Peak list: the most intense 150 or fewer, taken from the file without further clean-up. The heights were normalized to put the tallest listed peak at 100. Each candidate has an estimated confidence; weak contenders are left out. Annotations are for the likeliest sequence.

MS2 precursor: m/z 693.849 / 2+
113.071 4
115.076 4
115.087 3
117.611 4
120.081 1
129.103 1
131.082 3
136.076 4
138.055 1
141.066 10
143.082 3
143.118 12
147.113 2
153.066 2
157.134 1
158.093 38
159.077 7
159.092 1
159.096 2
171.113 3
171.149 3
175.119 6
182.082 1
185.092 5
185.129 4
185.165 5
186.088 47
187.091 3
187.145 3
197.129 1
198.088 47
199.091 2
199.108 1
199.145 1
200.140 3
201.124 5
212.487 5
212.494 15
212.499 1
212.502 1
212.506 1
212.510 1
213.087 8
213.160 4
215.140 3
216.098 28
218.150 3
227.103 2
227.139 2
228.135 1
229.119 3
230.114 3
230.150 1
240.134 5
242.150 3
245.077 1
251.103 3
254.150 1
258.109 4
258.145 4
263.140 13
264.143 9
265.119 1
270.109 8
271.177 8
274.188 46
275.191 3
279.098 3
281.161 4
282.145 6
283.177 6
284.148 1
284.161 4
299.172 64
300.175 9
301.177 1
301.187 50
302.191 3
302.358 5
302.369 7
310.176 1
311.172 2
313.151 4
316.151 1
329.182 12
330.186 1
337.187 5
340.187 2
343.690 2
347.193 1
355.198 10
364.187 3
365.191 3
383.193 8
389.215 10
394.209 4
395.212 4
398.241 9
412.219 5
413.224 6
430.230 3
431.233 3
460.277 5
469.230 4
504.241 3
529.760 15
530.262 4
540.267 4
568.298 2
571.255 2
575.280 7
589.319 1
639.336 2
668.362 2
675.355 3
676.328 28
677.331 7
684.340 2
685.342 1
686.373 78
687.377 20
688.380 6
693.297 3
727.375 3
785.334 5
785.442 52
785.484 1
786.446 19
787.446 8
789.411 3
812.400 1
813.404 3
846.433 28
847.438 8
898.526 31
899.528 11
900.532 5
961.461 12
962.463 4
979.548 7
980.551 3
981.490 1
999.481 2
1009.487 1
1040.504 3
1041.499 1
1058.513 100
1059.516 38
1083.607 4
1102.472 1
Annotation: a2 at 131.082, b2-H2O at 141.066, y1-NH3 at 158.093, b2 at 159.077, y1-NH3 M+1 at 159.096, y1 at 175.119, b3-H2O at 198.088, b3-H2O M+1 at 199.091, b3 at 216.098, internal SGL-H2O at 240.134, internal SGL at 258.145, internal PDG at 270.109, y2 at 274.188, y2 M+1 at 275.191, a4 at 301.187, a4 M+1 at 302.191, b4-H2O at 311.172, b4 at 329.182, b4 M+1 at 330.186, internal SGLP at 355.198, internal GLPD at 383.193, y3 at 389.215, y7++ at 395.212, y4 at 504.241, y10++ at 529.760, y10++ M+1 at 530.262, y5 at 575.280, y6 at 676.328, y6 M+1 at 677.331, y7 at 789.411, y8 at 846.433, y8 M+1 at 847.438, y9 at 961.461, y9 M+1 at 962.463, y10-H2O at 1040.504, y10-H2O M+1 at 1041.499, y10 at 1058.513, y10 M+1 at 1059.516
Possible identities:
1. ASGLPDGITADDVR: 99%
Mods: none
Formula: C57H95N17O23
Monoisotopic mass: 1385.6787 Da
Intensity explained: 45%
Precursor neutral mass: 1385.683 Da

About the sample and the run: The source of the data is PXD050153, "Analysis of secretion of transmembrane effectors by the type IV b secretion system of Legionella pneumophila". The sample was obtained from Legionella pneumophila. Proteins were proteolysed with trypsin. Run on Q Exactive, fragmented with HCD.